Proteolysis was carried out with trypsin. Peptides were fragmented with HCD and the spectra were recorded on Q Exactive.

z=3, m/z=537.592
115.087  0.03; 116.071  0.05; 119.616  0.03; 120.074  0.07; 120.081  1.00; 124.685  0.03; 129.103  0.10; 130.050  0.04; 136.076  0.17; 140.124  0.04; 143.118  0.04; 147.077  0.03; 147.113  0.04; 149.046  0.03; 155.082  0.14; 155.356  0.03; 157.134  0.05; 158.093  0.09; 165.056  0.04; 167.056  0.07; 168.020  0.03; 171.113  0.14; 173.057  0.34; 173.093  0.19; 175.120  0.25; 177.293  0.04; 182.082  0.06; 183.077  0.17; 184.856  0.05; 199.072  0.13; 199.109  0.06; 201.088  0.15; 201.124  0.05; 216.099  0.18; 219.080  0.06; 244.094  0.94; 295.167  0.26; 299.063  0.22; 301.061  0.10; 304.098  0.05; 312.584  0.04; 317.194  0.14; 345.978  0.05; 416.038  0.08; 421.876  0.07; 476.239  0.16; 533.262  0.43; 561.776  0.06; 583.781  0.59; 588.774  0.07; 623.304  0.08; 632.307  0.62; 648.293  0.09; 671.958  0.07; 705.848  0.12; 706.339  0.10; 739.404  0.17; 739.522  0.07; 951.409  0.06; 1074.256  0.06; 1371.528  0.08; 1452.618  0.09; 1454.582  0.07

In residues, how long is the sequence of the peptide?
14 amino acid residues.

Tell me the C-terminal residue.
R, arginine.

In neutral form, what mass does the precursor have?
1609.754 Da, obtained as 3 × (m/z − 1.00728).

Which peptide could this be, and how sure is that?
EAFPTNFRDSEAAR
Confidence in the match: 99%

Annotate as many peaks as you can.
120.081 imm F
158.093 y1-NH3
171.113 PT-CO internal
173.093 a2
175.120 y1
183.077 b2-H2O
199.109 PT internal
201.088 b2
216.099 TN internal
317.194 y3
421.876 y11^3
476.239 y8^2
533.262 y5
583.781 y10^2
623.304 y11-H2O^2
632.307 y11^2
648.293 y6
705.848 y12^2